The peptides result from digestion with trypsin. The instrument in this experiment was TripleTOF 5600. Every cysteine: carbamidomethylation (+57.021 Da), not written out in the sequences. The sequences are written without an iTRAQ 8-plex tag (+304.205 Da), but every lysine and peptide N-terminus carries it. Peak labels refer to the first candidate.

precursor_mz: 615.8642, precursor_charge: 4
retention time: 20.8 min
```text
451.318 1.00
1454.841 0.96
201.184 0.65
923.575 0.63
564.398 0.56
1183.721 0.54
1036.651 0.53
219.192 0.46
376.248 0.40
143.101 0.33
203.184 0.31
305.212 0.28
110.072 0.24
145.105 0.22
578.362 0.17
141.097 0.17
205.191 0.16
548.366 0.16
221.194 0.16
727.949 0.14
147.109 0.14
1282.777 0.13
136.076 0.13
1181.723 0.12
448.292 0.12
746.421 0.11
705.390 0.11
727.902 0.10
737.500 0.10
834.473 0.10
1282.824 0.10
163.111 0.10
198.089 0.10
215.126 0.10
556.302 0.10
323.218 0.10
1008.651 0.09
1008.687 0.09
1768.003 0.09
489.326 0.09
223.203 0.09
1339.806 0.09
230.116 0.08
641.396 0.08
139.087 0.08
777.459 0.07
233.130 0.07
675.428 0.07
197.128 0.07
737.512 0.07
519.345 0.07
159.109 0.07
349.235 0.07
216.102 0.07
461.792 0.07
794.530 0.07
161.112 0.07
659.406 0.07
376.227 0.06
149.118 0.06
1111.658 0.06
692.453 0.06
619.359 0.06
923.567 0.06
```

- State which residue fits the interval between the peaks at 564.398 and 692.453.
  Delta = 128.055; match: glutamine (Q) (residue mass 128.059).

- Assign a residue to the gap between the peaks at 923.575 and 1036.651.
  A difference of 113.076 is observed; it matches leucine or isoleucine (L/I), residue mass 113.084.

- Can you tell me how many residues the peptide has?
  It has 14 residues.

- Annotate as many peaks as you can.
  451.318 (y1+ +K); 564.398 (y2+ +L); 692.453 (y3+ +Q); 737.512 (b1+ +K); 794.530 (b2+ +G); 923.575 (b3+ +E); 1036.651 (b4+ +L); 1183.721 (b5+ +F); 1282.777 (b6+ +V); 1339.806 (b7+ +G); 1454.841 (b8+ +D); 777.459 (b9++ +V); 834.473 (b10++ +N); 675.428 (y3-NH3+); 305.212 (intact tag)

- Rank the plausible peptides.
  KGELFVGDVNTQLK
Posterior probability: 99%
Alternative assignments: none in contention

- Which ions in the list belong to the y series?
  y1, y2 and y3.

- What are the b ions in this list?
  b1, b2, b3, b4, b5, b6, b7, b8, b9 and b10.

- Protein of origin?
  Mitochondrial outer membrane protein porin (Ahy_B04g073346, A0A444ZQB7), residues 48 to 61 (shared; other genes: 1).